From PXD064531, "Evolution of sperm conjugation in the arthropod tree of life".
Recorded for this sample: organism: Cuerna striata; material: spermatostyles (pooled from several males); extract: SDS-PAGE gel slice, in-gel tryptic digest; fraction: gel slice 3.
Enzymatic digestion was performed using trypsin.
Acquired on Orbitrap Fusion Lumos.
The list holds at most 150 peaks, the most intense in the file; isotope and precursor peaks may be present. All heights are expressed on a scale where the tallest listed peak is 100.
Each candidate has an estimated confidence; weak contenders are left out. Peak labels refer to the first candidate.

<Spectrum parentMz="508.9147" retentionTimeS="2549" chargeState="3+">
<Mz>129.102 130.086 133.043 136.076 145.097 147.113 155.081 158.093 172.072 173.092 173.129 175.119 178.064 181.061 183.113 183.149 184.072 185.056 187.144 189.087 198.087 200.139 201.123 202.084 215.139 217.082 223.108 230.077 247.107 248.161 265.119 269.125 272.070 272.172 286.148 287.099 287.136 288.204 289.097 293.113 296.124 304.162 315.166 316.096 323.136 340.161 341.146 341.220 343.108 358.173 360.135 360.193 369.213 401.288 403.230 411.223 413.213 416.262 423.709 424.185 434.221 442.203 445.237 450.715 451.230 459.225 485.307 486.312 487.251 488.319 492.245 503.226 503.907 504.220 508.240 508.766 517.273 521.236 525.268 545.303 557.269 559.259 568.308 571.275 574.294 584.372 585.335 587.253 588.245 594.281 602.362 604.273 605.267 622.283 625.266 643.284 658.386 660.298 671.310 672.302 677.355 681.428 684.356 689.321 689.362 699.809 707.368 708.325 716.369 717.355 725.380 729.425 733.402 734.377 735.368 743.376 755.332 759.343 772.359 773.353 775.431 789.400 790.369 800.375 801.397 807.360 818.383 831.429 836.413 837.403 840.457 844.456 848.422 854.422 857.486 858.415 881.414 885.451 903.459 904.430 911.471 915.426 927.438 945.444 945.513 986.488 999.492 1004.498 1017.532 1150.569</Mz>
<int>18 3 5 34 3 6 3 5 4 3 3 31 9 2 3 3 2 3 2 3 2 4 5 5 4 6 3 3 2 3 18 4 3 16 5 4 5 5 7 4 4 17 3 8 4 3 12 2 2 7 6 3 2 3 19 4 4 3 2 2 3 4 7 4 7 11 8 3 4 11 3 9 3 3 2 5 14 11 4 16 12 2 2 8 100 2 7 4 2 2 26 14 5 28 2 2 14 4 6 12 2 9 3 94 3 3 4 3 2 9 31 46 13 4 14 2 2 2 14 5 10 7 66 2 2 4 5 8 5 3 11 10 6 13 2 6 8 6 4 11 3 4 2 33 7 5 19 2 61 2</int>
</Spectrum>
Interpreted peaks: imm. Y at 136.08, y1-NH3 at 158.09, int. GN at 172.07, y1 at 175.12, int. TL-CO at 187.14, int. TD-CO at 189.09, a2 at 202.08, int. TL at 215.14, int. TD at 217.08, b2 at 230.08, int. YT-H2O at 247.11, int. YT at 265.12, y2-H2O at 286.15, int. DGN at 287.10, y2-NH3 at 287.14, y2 at 304.16, b3-H2O at 340.16, b3-NH3 at 341.15, b3 at 358.17, y3 at 403.23, b4-H2O at 503.23, int. DKYT at 508.24, y4 at 517.27, b4 at 521.24, y5-NH3 at 557.27, y5 at 574.29, b5-H2O at 604.27, b5 at 622.28, y6-H2O at 671.31, y6-NH3 at 672.30, y6 at 689.32, a6 at 707.37, b6-H2O at 717.36, b6 at 735.37, y7-H2O at 772.36, y7 at 790.37, b7 at 836.41, y8-H2O at 885.45, y8 at 903.46, y9-H2O at 986.49, y9 at 1004.50
Candidate peptides:
- NDKYTLTDGNVER	0.99
Molecular formula: C63H101N19O25 | Precursor error: +0.4 ppm | Backbone bonds with an ion: 11 of 12 | Neutral mass: 1523.722 Da | Order taken from the database: N1-D2
Looks chimeric with: C(cam)QAIEIQR, 2+, precursor 509.26. Ions: b2 at 289.10, b3 at 360.14, y3 at 416.26, y4 at 545.30, y5 at 658.39, y6 at 729.43, y7 at 857.49